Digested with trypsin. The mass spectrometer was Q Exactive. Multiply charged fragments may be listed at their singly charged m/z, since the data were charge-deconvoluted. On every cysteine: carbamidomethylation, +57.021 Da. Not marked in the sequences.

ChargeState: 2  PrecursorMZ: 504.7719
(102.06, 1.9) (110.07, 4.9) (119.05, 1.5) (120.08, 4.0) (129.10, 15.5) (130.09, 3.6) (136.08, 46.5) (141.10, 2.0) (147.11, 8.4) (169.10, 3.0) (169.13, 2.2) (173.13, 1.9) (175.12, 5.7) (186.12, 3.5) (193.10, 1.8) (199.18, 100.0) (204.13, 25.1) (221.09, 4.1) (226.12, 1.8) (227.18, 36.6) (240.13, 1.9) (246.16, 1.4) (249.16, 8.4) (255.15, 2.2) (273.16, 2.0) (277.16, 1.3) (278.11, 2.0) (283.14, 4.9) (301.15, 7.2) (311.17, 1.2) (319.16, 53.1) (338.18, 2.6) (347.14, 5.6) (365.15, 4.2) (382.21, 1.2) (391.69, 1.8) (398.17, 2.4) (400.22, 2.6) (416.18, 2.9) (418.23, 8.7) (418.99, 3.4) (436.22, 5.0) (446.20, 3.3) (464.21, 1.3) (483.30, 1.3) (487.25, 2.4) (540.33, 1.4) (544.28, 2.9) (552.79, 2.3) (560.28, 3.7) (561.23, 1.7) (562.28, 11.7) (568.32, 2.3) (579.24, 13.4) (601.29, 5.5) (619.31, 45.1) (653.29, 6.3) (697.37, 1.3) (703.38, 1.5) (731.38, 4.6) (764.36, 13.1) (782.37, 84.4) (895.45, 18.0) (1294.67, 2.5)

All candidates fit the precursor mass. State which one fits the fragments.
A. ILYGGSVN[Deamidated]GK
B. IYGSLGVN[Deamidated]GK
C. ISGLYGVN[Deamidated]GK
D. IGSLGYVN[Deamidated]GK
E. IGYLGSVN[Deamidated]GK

Final answer: A, ILYGGSVN[Deamidated]GK.

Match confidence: near certain, 99%
What each peak is:
| m/z | ion |
|---|---|
| 199.18 | a_2 |
| 782.37 | y_8 |
| 319.16 | y_3 |
| 136.08 | imm Y |
| 619.31 | y_7 |
| 227.18 | b_2 |
| 204.13 | y_2 |
| 895.45 | y_9 |
| 129.10 | y_1-H2O |
| 764.36 | y_8-H2O |
| 562.28 | y_6 |
| 418.23 | y_4 |
| 249.16 | internal LY-CO |
| 147.11 | y_1 |
| 301.15 | y_7-H2O++ |
| 601.29 | y_7-H2O |
| 365.15 | internal YGGS |
| 221.09 | internal YG |
| 130.09 | y_1-NH3 |
| 186.12 | y_2-H2O |
| 544.28 | y_6-H2O |
| 400.22 | y_4-H2O |
| 487.25 | y_5-H2O |
| 278.11 | internal YGG |
| 391.69 | y_8++ |
| 193.10 | internal YG-CO |
| 277.16 | internal LY |